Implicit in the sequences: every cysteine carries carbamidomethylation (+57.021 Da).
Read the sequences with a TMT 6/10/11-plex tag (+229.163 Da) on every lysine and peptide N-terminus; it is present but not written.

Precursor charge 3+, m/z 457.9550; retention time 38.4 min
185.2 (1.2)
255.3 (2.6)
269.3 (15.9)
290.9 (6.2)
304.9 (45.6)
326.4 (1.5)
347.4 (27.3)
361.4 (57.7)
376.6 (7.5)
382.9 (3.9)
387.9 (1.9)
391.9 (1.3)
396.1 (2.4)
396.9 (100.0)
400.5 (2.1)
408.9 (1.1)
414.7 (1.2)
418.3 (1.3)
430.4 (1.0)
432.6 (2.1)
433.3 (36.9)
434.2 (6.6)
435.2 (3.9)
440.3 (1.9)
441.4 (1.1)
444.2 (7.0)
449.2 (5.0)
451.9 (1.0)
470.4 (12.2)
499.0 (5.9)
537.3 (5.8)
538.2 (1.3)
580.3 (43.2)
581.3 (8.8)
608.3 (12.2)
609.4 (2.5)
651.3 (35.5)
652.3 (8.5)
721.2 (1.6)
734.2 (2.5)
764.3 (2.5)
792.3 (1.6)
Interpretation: LGHAIAFGK (firm, 99%)
PTMs: only the fixed ones | Formula: C59[13C]8H108N14[15N]2O14 | Monoisotopic mass: 1370.8440 Da | Cleavages seen: 6 of 8 | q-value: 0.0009 | From protein: Lanosterol 14-alpha demethylase (CYP51A1, Q16850) | Protein positions: 77-85 | Peptide ends: one end was not made by the enzyme | Order not shown by the fragments: L1-H3
Annotation: 433.3 is y2, 580.3 is y3, 290.9 is y3^2, 651.3 is y4, 764.3 is y5, 382.9 is y5^2, 537.3 is b3, 269.3 is b3^2, 608.3 is b4, 304.9 is b4^2, 361.4 is b5^2, 396.9 is b6^2, 470.4 is b7^2, 499.0 is b8^2, 434.2 is y2+i, 538.2 is b3+i, 581.3 is y3+i, 609.4 is b4+i, 652.3 is y4+i

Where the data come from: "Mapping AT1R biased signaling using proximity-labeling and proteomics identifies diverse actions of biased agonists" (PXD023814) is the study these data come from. Source organism: Homo sapiens. Sample details: material: cells (streptavidin-enriched proximity-labeled proteins); genotype: doxycycline-inducible AT1R-APEX overexpression; extract: biotin-streptavidin enrichment; method: TMT multiplexed labeling, Orbitrap. The peptides result from digestion with trypsin. Precursor fragmentation: CID. Fragment tolerance: 0.5 m/z.